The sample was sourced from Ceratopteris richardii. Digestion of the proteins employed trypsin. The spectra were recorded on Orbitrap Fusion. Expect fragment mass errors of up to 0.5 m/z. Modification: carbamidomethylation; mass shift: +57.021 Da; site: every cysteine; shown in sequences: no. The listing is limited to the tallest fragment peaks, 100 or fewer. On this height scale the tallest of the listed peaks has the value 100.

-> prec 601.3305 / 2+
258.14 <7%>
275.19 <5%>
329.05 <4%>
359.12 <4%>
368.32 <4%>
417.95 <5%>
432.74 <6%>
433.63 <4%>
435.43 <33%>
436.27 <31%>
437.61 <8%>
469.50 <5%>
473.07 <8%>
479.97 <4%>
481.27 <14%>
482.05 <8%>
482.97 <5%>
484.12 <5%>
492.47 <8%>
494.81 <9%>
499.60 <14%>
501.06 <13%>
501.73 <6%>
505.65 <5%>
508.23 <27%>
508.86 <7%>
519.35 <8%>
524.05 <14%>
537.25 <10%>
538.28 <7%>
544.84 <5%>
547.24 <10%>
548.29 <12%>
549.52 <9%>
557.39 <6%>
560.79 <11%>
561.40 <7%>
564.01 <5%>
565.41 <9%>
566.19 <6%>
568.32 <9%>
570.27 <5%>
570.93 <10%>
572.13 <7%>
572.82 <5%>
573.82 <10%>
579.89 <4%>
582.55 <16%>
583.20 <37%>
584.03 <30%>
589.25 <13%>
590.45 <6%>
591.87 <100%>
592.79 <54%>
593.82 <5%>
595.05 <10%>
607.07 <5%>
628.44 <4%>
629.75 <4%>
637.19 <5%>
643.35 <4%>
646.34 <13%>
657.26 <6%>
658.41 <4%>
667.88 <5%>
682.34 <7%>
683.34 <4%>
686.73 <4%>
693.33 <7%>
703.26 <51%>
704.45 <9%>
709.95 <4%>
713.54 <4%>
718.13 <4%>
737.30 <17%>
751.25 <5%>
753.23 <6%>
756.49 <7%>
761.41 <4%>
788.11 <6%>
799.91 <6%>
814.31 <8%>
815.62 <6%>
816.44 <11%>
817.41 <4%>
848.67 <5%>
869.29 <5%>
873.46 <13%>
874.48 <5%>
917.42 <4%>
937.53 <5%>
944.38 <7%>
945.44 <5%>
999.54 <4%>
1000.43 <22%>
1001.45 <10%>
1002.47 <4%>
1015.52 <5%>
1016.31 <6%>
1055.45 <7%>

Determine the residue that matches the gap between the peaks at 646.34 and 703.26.
The spacing comes out at 56.92. That corresponds to glycine (G), residue mass 57.02.

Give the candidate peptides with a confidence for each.
SLGAGLGVNSAQK (99%)

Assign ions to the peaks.
275.19 y2; 481.27 b6-H2O; 547.24 y5; 591.87 prec-H2O 2+; 646.34 y6; 703.26 y7; 704.45 y7 isotope; 816.44 y8; 817.41 y8 isotope; 873.46 y9; 874.48 y9 isotope; 1055.45 b12

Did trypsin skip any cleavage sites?
The peptide contains none.